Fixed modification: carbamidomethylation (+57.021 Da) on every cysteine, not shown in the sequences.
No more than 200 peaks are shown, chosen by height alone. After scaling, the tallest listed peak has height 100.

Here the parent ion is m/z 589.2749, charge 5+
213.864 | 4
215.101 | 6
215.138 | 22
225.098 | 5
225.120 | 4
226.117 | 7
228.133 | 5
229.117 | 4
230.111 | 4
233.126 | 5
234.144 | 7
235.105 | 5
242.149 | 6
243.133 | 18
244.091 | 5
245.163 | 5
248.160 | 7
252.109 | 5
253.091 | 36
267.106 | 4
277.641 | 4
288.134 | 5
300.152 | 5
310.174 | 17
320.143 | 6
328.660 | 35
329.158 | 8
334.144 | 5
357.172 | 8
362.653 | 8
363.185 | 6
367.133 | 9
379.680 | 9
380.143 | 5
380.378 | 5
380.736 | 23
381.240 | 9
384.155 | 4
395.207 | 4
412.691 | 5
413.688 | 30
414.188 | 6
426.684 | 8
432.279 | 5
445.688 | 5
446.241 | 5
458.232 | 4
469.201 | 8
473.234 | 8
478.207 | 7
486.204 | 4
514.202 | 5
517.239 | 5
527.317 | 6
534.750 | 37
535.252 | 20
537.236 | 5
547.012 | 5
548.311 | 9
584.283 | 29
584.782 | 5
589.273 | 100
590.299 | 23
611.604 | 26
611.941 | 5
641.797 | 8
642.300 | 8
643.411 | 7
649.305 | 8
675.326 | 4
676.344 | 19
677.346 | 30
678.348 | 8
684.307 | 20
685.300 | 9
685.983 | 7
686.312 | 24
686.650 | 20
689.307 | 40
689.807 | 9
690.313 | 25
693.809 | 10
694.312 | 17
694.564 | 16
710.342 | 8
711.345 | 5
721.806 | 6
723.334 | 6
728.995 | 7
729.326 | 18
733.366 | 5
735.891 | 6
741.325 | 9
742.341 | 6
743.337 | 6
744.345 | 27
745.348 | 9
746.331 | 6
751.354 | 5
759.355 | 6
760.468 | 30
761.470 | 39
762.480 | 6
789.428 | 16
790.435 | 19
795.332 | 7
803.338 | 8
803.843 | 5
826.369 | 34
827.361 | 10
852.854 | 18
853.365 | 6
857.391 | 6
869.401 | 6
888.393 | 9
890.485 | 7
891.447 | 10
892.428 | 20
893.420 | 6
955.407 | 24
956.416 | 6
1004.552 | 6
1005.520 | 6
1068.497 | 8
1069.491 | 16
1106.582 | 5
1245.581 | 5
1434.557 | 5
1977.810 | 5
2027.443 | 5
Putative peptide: GIDHNFGQQLKDFCDVLEHSEYYK, probability 0.99
Calculated monoisotopic mass: 2941.3341 Da
Mass error: +1.4 ppm
Share of listed intensity explained: 39%
Protein match: Complement component 1 Q subcomponent-binding protein, mitochondrial (TRIADDRAFT_57265, B3RYY9)
Precursor neutral mass: 2941.338 Da
Residues whose order the peaks leave open: G1-N5, S20-E21, Y23-K24
Peak identities: y2 310.174, y3 473.234, y5 689.307, y6 826.369, y6^2 413.688, y7 955.407, y7^2 478.207, y8 1068.497, y8^2 534.750, y9^2 584.283, y10^2 641.797, y11^2 721.806, y12^2 795.332, y13^2 852.854, y14^3 611.604, y15^3 649.305, b5 537.236, b6 684.307, b7 741.325, b8 869.401, b15^2 888.393, y7-H2O^2 469.201, b6-NH3^2 334.144, b7-NH3^2 362.653, b8-NH3^2 426.684, b13-NH3^2 742.341, precursor^5 589.273, int. DHN 367.133, int. SEY 380.143, int. DHNF 514.202, y6^2 M+1 414.188, y8^2 M+1 535.252, y9^2 M+1 584.782, y14^3 M+1 611.941, y10^2 M+1 642.300, y5 M+1 690.313, y7 M+1 956.416

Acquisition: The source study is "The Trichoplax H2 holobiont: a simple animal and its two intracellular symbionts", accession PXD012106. The sample was prepared from Trichoplax sp. H2. Experimental condition: material: whole animals. Protease for the digest: trypsin. Fragmentation by HCD; spectra measured on Q Exactive.